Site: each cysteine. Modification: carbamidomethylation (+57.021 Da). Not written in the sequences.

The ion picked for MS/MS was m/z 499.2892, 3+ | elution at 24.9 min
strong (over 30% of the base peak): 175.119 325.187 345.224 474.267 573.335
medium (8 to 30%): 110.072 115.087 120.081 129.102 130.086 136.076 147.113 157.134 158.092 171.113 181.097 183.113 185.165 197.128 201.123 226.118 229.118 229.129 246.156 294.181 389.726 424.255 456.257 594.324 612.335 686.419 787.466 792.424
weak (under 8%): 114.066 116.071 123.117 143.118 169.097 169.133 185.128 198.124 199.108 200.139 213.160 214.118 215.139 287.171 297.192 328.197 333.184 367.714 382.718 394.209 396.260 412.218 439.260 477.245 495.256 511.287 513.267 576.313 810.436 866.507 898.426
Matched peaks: 175.119: y(1), 246.156: y(2), 345.224: y(3), 474.267: y(4), 573.335: y(5), 287.171: y(5)++, 686.419: y(6), 787.466: y(7), 197.128: b(2), 325.187: b(3), 424.255: b(4), 511.287: b(5), 612.335: b(6), 810.436: b(8), 158.092: y(1)-NH3, 229.129: y(2)-NH3, 328.197: y(3)-NH3, 456.257: y(4)-H2O, 866.507: y(8)-H2O, 594.324: b(6)-H2O, 792.424: b(8)-H2O, 169.133: a(2), 297.192: a(3), 396.260: a(4), 143.118: int. VA-CO, 171.113: int. VA, 181.097: int. TP-H2O, 185.165: int. LV-CO, 198.124: int. PQ-CO, 199.108: int. TP, 201.123: int. VE-CO, 213.160: int. LV, 215.139: int. TL, 226.118: int. PQ, 229.118: int. VE, 412.218: int. PQVS, 513.267: int. PQVST
Possible sequences:
- VPQVSTPTLVEVAR - near certain, 98%
PTMs: none
Formula: C66H114N18O21
Monoisotopic mass: 1494.8406 Da
Precursor mass error: +3.5 ppm
Bond coverage: 12 of 13
Residues the ladder does not order: V1-P2

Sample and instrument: Protease for the digest: trypsin. The instrument in this experiment was Q Exactive; ions were fragmented by HCD.